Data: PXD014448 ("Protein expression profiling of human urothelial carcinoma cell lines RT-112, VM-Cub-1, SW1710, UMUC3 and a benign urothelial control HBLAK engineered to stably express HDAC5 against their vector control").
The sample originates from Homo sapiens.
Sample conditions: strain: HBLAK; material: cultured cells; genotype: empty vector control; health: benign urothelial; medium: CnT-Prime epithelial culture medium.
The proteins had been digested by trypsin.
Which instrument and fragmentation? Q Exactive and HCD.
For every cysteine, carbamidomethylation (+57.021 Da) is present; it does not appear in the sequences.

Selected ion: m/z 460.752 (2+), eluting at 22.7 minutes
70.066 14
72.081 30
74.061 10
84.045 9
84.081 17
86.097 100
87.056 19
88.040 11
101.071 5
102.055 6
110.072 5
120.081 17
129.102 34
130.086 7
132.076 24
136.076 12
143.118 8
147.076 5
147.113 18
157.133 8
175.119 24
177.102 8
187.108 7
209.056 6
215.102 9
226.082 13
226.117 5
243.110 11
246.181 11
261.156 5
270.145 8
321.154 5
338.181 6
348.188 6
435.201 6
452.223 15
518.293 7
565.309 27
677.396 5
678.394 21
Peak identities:
m/z 86.097: Imm-L/I
m/z 565.309: y4
m/z 175.119: y1
m/z 678.394: y5
m/z 87.056: a1
m/z 452.223: y3
m/z 226.082: b2-NH3
m/z 136.076: Imm-Y
m/z 243.110: b2
m/z 84.045: Imm-Q-NH3
m/z 435.201: y3-NH3
m/z 338.181: y2
m/z 321.154: y2-NH3
m/z 101.071: Imm-Q
Ranked matches:
1. NQLLNYR 0.99
Monoisotopic mass: 919.4876 Da | Matched intensity: 48% | Backbone bonds with an ion: 5 of 6 | Protein: Laminin subunit alpha-3 (LAMA3, Q16787) | Measured neutral mass: 919.489 Da | Order not shown by the fragments: N1-Q2